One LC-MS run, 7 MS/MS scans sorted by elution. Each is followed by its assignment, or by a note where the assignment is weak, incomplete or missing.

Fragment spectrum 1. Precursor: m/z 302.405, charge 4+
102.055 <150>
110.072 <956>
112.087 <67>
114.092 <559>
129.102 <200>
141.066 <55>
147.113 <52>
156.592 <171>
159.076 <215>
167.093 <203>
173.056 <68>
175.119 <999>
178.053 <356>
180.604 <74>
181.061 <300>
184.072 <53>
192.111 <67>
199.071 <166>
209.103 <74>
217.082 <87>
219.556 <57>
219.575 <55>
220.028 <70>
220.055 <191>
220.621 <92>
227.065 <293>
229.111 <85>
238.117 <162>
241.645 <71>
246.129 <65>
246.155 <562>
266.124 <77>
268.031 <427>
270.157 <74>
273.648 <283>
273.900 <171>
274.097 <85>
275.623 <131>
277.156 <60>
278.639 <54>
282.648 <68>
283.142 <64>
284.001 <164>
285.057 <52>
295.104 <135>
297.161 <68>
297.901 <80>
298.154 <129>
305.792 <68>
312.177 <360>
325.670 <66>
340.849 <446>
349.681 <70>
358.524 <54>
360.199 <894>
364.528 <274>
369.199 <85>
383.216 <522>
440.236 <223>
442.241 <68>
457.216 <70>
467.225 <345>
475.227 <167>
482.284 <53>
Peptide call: DAHK(+57.02)SEVAHR
Est. probability: 0.40
Next best: DAH(+57.02)KSEVAHR (prob. 0.10); (+57.02)-DAHKSEVAHR (prob. 0.10); D(+57.02)AHKSEVAHR (prob. 0.05)
The site of the modification is ambiguous.
Explained peaks for the first candidate: 102.055: immonium E, 110.072: immonium H, 112.087: immonium R-17, 156.592: y2^2+, 159.076: a2, 175.119: y1, 192.111: y3^2+, 241.645: y4^2+, 273.648: y9^4+, 273.900: y9^4+ iso1, 297.161: y5-18^2+, 297.901: p-18^4+, 312.177: y2, 340.849: y8^3+, 349.681: y6^2+, 364.528: y9^3+, 383.216: y3, 442.241: y7^2+, 482.284: y4

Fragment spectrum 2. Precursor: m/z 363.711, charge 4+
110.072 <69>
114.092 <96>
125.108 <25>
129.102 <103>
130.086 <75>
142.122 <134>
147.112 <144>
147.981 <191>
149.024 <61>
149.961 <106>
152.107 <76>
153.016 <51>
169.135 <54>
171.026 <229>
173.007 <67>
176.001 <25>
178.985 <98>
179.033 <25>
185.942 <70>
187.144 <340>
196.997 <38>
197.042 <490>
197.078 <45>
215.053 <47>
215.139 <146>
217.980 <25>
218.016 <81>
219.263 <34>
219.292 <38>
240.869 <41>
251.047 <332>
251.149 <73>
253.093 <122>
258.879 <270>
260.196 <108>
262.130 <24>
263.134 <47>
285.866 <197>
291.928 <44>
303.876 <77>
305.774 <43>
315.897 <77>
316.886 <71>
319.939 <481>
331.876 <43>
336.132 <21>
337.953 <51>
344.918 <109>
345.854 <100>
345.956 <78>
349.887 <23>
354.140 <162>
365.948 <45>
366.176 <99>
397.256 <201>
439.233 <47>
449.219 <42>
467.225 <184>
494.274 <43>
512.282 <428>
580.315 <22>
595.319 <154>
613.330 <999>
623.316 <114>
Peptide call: no peptide assigned

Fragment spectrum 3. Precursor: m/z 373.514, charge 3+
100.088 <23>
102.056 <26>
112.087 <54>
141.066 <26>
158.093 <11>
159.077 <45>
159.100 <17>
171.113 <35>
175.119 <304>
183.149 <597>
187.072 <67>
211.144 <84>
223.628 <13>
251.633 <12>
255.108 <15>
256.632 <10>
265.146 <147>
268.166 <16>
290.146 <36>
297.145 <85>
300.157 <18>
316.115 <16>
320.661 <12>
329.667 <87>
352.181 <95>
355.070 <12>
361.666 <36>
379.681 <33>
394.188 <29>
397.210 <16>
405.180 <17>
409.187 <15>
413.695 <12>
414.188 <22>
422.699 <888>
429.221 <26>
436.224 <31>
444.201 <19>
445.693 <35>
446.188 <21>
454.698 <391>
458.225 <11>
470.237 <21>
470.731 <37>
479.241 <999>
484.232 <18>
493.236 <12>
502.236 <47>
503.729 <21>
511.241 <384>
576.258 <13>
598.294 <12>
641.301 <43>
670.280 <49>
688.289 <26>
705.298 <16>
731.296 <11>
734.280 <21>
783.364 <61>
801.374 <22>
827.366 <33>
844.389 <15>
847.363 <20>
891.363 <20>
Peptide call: PLGEEM(+15.99)RDR
Est. probability: 0.99
Formula: C44H75N15O17S
Protein match: Apolipoprotein A-I (APOA1, P02647)
Position in protein: 167-175
Species: Homo sapiens
Termini: one end was not made by the enzyme
Order taken from the database: none
Explained peaks: 102.056: immonium E, 112.087: immonium R-17, 158.093: y1-17, 159.077: GE-28 internal, 171.113: LG internal, 175.119: y1, 183.149: a2, 187.072: GE internal, 211.144: b2, 223.628: y3^2+, 265.146: y4-64^2+, 268.166: b3, 290.146: y2, 297.145: y4^2+, 300.157: LGE internal, 316.115: GEE internal, 329.667: y5-64^2+, 352.181: p-64^3+, 361.666: y5^2+, 397.210: b4, 422.699: y7-64^2+, 429.221: y3-17, 445.693: y7-18^2+, 446.188: y7-17^2+, 454.698: y7^2+, 479.241: y8-64^2+, 502.236: y8-18^2+, 511.241: y8^2+, 576.258: y4-17, 705.298: y5-17, 844.389: y7-64, 891.363: y7-17

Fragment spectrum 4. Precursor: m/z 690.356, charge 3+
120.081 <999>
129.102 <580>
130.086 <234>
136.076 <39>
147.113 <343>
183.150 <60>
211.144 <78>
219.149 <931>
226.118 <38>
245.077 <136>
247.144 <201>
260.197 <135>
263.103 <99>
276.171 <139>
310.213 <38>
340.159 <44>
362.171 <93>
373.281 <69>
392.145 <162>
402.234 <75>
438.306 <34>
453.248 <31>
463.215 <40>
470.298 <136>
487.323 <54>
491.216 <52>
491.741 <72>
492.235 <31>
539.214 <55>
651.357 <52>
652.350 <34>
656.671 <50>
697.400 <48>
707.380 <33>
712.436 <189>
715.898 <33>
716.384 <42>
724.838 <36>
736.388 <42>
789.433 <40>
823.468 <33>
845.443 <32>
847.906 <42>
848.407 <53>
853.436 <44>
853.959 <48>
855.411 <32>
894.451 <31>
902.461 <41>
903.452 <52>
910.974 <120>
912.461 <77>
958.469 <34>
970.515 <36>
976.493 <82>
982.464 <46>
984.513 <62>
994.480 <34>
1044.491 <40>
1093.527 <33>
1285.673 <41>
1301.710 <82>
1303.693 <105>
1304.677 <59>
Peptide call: VFDEFKPLVEEPQNLIK and an aluminium ion in place of three protons (+23.958 Da), position not fixed by the fragments
Est. probability: 0.90
Protein match: Albumin (ALB, P02768)
Position in protein: 397-413
Species: Homo sapiens
Explained peaks: 120.081: immonium F, 129.102: y1-18, 130.086: y1-17, 147.113: y1, 183.150: PL-28 internal, 211.144: PL internal, 219.149: a2, 226.118: PQ internal, 245.077: DE internal, 247.144: b2, 260.197: y2, 263.103: FD internal, 276.171: FK internal, 310.213: PLV internal, 340.159: PQN internal, 362.171: b3, 373.281: y3, 392.145: FDE internal, 438.306: KPLV internal, 453.248: PQNL internal, 470.298: y4-17, 487.323: y4, 491.216: b4, 539.214: FDEF internal, 652.350: y11^2+, 712.436: y6, 845.443: y14-18^2+, 848.407: y7-17, 903.452: y15-17^2+, 976.493: y16-18^2+, 994.480: y8, 1285.673: y11-18, 1303.693: y11

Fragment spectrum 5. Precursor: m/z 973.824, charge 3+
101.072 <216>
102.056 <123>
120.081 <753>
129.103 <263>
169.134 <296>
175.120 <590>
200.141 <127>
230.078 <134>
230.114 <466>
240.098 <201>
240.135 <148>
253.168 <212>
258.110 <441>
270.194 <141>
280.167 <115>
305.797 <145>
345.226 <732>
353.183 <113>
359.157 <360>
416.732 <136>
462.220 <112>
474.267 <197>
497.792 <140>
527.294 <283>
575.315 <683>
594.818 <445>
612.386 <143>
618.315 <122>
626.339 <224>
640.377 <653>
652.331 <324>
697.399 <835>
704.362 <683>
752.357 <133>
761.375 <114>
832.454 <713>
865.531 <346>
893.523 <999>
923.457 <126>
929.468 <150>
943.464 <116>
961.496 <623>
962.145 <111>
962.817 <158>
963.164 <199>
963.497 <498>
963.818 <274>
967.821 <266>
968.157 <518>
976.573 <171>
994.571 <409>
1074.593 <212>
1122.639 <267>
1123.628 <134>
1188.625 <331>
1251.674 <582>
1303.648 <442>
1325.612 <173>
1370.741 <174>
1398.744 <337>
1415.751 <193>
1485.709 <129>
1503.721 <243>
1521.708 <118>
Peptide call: LREQLGPVTQEFW(+31.99)DNLEKETEGLR
Est. probability: 0.90
Formula: C127H199N35O44
Protein match: Apolipoprotein A-I (APOA1, P02647)
Position in protein: 84-107
Species: Homo sapiens
Order taken from the database: L1-R2, E3-Q4, P7-V8, G22-L23
Explained peaks: 101.072: immonium Q, 102.056: immonium E, 120.081: immonium F, 175.120: y1, 230.078: DN internal, 230.114: TQ internal, 240.098: EQ-18 internal, 253.168: b2-17, 258.110: EQ internal, 270.194: b2, 345.226: y3, 359.157: TQE internal, 416.732: y7^2+, 474.267: y4, 497.792: b9^2+, 527.294: b4, 575.315: y5, 594.818: y10^2+, 612.386: a5, 626.339: b11^2+, 640.377: b5, 652.331: y11^2+, 697.399: b6, 704.362: y6, 752.357: y12-18^2+, 761.375: y12^2+, 832.454: y7, 865.531: a8, 893.523: b8, 923.457: b15^2+, 961.496: y8, 967.821: p-18^3+, 968.157: p-17^3+, 976.573: b9-18, 994.571: b9, 1074.593: y9, 1122.639: b10, 1188.625: y10, 1251.674: b11, 1303.648: y11, 1370.741: a12, 1398.744: b12, 1503.721: y12-18, 1521.708: y12

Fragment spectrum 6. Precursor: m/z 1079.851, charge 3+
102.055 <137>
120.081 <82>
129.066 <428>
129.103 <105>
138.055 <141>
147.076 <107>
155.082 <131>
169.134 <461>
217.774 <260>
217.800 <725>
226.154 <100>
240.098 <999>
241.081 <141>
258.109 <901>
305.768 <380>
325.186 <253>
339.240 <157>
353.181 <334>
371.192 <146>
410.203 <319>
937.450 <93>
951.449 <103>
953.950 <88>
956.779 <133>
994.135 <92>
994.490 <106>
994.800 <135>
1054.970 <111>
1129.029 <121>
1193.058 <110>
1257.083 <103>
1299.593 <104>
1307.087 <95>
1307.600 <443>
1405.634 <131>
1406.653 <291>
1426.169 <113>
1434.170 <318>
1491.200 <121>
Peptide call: EQLGPVTQEFWDNLEKETEGLRQEM(+15.99)SK
Est. probability: 0.20
Next best: EQLGPVTQEFW(+15.99)DNLEKETEGLRQEMSK (prob. 0.15)
The site of the modification is ambiguous.
Explained peaks for the first candidate: 102.055: a1, 120.081: immonium F, 129.103: y1-18, 155.082: GP internal, 240.098: b2-18, 241.081: b2-17, 258.109: b2, 353.181: b3-18, 371.192: b3, 410.203: b4-18, 1129.029: b19-17^2+, 1193.058: y19^2+, 1257.083: y20^2+, 1307.600: y21^2+, 1434.170: y24^2+

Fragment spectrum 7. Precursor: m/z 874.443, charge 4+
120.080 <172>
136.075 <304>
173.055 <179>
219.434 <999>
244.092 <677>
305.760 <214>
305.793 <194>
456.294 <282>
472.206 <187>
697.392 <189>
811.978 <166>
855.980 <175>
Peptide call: DGAIDLGYDLLMTM(+15.99)AGMSGGPMGLAISAALKPALR picked at isotope +1
Est. probability: 0.20
Next best: DGAIDLGYDLLM(+15.99)TMAGMSGGPMGLAISAALKPALR picked at isotope +1 (prob. 0.20); DGAIDLGYDLLMTMAGM(+15.99)SGGPMGLAISAALKPALR picked at isotope +1 (prob. 0.15)
The site of the modification is ambiguous.
Explained peaks for the first candidate: 136.075: immonium Y, 173.055: b2, 244.092: b3, 456.294: y4, 472.206: b5, 811.978: y17^2+

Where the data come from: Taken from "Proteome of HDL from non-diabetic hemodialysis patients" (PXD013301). The sample comes from Homo sapiens. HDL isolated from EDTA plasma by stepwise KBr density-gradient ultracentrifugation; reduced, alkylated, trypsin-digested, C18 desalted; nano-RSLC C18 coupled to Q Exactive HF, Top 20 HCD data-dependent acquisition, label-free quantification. Conditions of this sample: material: HDL from plasma; clinical group: hemodialysis, non-diabetic. Proteins were subjected to digestion with trypsin.